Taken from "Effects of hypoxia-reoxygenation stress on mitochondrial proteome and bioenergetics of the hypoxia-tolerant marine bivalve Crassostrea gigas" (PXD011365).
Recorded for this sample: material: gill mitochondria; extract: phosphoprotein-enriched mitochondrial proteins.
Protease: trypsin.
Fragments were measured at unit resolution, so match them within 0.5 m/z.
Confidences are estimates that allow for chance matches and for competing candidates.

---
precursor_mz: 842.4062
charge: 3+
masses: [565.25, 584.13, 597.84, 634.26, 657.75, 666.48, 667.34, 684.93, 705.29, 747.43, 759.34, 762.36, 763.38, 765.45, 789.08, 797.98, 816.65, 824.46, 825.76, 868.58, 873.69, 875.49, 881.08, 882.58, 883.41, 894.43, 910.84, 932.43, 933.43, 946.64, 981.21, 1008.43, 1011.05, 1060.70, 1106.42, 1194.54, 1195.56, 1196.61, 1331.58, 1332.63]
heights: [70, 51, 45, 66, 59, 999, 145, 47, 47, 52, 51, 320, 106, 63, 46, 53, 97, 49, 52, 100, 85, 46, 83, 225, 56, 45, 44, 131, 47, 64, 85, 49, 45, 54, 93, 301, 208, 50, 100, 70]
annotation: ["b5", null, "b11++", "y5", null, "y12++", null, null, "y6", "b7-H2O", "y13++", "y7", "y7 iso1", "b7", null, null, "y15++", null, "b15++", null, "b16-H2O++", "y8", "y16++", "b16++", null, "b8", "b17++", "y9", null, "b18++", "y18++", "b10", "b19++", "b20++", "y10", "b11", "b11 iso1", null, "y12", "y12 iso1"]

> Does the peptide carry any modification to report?
Yes, list propionamide on C14 and carbamidomethylation on C21.

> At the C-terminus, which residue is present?
R = arginine.

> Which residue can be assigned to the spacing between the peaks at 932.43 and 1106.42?
The interval measures 173.99 and matches cysteine (C) with propionamide, residue mass 174.05.

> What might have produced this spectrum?
TNHLVTVEGGWPQC(+71.04)GIGAEVC(+57.02)AR (fairly confident)

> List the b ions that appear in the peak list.
b5, b7, b8, b10, b11, b15, b16, b17, b18, b19 and b20.

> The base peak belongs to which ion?
m/z 666.48 corresponds to y12++, i.e. the last 12 residues (PQCGIGAEVCAR), charge 2+.

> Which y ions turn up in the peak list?
y5, y6, y7, y8, y9, y10, y12, y13, y15, y16 and y18.